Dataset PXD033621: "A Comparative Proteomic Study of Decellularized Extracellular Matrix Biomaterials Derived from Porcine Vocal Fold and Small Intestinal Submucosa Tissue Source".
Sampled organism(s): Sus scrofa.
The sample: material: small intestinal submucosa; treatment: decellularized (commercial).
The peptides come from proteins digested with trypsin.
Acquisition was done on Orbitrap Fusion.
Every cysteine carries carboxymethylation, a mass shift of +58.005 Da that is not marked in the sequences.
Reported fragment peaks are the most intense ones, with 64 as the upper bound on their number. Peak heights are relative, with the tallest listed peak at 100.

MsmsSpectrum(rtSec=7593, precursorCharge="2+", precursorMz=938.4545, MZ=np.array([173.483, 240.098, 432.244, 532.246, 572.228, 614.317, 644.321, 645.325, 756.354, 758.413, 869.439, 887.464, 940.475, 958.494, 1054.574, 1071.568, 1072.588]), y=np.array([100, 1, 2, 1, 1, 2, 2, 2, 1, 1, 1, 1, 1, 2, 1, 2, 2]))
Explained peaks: b5 = 532.246, b6 = 645.325, b7 = 758.413, b8-H2O = 869.439, b8 = 887.464, b9-H2O = 940.475, b9 = 958.494, b10 = 1071.568
Assignment: TP[Oxidation]M[Oxidation]GLLLEALGQEQEAGS
Confidence in the match: 35%
Competing matches: none close
Measured neutral mass: 1874.894 Da